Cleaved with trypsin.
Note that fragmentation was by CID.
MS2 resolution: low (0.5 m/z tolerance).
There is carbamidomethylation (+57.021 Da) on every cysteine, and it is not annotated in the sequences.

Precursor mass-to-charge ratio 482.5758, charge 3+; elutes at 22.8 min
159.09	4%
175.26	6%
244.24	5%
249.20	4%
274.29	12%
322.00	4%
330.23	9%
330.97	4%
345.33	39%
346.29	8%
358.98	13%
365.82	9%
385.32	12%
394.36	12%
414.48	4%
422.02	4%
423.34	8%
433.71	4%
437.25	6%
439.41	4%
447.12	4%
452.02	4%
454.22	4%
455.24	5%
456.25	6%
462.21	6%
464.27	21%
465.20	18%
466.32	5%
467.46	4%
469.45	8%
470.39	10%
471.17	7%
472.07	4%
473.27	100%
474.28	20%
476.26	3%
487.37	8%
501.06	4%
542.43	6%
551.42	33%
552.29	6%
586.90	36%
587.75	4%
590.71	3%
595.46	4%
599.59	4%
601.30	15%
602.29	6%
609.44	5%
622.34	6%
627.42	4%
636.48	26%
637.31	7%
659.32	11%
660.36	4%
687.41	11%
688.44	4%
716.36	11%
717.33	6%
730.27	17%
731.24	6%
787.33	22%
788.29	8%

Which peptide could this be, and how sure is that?
1. RVESEEGWQAVR (prob. 0.99)

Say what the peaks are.
159.09 [immonium W], 175.26 [y(1)], 274.29 [y(2)], 330.23 [y(5)^2], 345.33 [y(3)], 358.98 [y(6)^2], 365.82 [b(6)^2], 385.32 [b(7)-18^2 or b(3)], 394.36 [b(7)^2], 423.34 [y(7)^2], 454.22 [b(4)-18], 456.25 [y(4)-17], 473.27 [y(4)], 474.28 [y(4) iso1], 487.37 [b(8)^2], 551.42 [b(9)^2], 586.90 [b(10)^2], 601.30 [b(5)], 602.29 [b(5) iso1], 636.48 [b(11)^2 or y(11)-18^2], 659.32 [y(5)], 660.36 [y(5) iso1], 716.36 [y(6)], 717.33 [y(6) iso1], 730.27 [b(6)], 731.24 [b(6) iso1], 787.33 [b(7)], 788.29 [b(7) iso1]